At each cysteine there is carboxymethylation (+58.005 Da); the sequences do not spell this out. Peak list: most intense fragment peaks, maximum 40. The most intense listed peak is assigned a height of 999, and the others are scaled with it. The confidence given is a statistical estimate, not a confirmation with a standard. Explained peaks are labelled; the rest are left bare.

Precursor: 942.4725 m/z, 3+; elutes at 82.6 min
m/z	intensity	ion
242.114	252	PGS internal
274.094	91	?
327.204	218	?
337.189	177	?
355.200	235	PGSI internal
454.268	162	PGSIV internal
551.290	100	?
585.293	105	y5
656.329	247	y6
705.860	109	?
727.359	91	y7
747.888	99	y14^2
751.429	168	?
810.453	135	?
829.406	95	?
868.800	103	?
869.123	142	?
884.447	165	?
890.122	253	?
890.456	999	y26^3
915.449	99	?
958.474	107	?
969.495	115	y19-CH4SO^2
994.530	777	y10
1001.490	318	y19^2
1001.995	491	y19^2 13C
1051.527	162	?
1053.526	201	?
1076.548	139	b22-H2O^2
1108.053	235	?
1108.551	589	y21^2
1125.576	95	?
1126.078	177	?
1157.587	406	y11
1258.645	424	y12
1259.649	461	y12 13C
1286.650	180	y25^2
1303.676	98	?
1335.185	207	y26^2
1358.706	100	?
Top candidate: GVPGSIVN(deam)VSSM(ox)VSHVTYPGLAAYSSTK
Match confidence: uncertain, 45%
Alternative assignments: anything else - uncertain, 55%
Observed mass: 2824.396 Da

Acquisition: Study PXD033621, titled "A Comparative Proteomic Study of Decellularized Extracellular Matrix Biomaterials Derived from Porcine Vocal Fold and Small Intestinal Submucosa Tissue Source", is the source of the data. Taxon: Sus scrofa. Sample conditions: material: vocal fold; treatment: decellularized. Proteolysis was carried out with trypsin. Spectra from Orbitrap Fusion.